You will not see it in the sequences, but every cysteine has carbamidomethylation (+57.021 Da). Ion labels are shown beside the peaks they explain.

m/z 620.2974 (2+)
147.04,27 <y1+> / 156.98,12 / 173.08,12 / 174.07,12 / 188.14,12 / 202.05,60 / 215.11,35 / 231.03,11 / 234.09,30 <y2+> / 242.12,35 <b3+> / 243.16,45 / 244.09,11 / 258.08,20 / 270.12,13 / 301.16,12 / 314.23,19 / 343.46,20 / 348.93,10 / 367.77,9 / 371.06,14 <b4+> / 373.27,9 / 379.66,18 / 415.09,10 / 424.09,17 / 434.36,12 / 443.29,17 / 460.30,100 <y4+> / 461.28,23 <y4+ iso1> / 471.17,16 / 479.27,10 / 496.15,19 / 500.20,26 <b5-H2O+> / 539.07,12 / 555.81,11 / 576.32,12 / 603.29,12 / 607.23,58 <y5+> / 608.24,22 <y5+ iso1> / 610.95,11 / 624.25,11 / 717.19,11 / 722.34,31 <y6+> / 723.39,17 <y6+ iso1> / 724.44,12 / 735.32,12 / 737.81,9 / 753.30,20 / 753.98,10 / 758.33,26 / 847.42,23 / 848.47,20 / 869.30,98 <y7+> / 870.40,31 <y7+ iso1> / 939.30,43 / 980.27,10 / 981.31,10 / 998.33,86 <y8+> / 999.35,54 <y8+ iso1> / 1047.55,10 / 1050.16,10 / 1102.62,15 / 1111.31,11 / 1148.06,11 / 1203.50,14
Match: GAIEFDFPESK
Estimated probability: 99%
Bonds covered: 7 of 10 | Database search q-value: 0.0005 | Order not fixed by the main ion series: G1-I3, P8-E9

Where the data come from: Organism(s): Filifactor alocis. Sample conditions: material: cells; medium: fastidious anaerobe agar; time: 3 days; extract: tryptic digest (PreOmics iST). Cleaved with trypsin. The measurements used Orbitrap Fusion as the mass spectrometer and HCD for fragmentation. Fragment masses are of low resolution, good to about 0.5 m/z.